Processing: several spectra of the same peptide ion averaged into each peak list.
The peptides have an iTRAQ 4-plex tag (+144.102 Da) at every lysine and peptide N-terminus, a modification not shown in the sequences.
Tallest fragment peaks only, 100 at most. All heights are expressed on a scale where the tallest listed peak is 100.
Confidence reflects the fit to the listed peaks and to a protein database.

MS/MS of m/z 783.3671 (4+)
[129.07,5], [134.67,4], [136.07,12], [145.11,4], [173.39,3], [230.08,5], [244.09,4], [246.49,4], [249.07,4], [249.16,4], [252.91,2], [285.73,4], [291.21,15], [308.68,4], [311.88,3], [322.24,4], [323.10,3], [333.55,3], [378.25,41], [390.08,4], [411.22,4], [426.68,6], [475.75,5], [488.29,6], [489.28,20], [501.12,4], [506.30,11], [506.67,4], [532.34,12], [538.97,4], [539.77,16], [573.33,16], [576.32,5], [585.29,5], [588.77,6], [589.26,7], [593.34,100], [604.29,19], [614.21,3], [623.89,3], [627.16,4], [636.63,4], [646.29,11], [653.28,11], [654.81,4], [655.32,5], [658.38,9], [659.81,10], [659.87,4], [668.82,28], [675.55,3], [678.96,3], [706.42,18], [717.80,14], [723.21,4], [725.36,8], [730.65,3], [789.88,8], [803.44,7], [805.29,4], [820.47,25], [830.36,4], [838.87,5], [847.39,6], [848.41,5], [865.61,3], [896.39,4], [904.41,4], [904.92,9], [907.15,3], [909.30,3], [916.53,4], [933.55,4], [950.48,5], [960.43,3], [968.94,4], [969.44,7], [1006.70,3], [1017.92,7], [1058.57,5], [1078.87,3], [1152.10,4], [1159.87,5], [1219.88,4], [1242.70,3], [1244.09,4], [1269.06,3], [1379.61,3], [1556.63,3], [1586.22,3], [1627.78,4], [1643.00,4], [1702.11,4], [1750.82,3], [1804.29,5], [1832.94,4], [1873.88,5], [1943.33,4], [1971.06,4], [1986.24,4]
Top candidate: KDGS[Phospho]YEQEEIEDNEYINISQSK
Reliability: firm
Modifications: phosphorylation on S4
Calculated mass: 3129.4393 Da
Backbone bonds with an ion: 14 of 21
Residues the ladder does not order: K1-D2, G3-Q7, I10-E11, N13-E14
Explained peaks: 593.34 is y4, 378.25 is y2, 668.82 is b9-H3PO4 2+, 820.47 is y6, 489.28 is y3-NH3, 604.29 is b8-H3PO4 2+, 706.42 is y5, 539.77 is b7-H3PO4 2+, 291.21 is y1, 717.80 is b9 2+, 532.34 is b2, 136.07 is immonium Y, 653.28 is b8 2+, 506.30 is y3, 658.38 is b4-H3PO4, 904.92 is b13-H3PO4 2+ isotope, 789.88 is b11-H3PO4 2+, 725.36 is b10-H3PO4 2+, 1017.92 is b14 2+, 589.26 is b7 2+ isotope, 969.44 is b14-H3PO4 2+ isotope, 803.44 is y6-NH3, 847.39 is b12-H3PO4 2+, 488.29 is y3-H2O, 588.77 is b7 2+, 475.75 is b6-H3PO4 2+, 950.48 is b6-H3PO4, 838.87 is b11 2+, 230.08 is DN internal, 576.32 is y4-NH3, 933.55 is y7, 968.94 is b14-H3PO4 2+, 830.36 is b11-NH3 2+, 896.39 is b12 2+, 904.41 is b13-H3PO4 2+, 916.53 is y7-NH3, 411.22 is b5-H3PO4 2+, 145.11 is whole tag, 244.09 is NE internal

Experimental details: Taxonomy: Plasmodium falciparum. Fragmented by HCD.